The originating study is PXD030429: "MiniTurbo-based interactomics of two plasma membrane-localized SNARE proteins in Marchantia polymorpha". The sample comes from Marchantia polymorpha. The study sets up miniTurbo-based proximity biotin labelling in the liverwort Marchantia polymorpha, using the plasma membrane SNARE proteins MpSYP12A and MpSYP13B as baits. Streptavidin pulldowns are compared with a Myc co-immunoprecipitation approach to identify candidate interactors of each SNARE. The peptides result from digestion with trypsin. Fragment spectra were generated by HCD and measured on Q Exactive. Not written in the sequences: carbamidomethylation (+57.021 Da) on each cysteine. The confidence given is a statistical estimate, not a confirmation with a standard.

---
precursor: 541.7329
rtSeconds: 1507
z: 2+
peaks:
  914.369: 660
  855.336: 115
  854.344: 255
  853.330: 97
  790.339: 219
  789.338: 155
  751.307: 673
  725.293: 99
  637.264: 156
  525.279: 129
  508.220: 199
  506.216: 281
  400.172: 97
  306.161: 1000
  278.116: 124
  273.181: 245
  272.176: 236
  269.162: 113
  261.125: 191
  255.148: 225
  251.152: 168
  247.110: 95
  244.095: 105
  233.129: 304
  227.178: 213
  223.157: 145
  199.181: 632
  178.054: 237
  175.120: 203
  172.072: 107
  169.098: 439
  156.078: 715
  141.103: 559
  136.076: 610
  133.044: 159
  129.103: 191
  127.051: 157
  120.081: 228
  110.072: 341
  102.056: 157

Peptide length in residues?
Residue count: 9.

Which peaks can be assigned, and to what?
306.161 y2, 751.307 y6, 914.369 y7, 136.076 imm(Y), 141.103 a2, 169.098 b2, 233.129 PY-CO internal, 506.216 y8^2, 175.120 y1, 508.220 y4, 261.125 PY internal, 102.056 imm(E), 637.264 y5, 278.116 YN internal, 244.095 NE internal

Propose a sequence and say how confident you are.
APYNESDMR (confidence 99%)

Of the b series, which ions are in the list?
b2.

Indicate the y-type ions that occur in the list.
y1, y2, y4, y5, y6, y7 and y8.

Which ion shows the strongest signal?
m/z 306.161 is assigned as y2, that is, the last 2 residues (MR), charge 1+.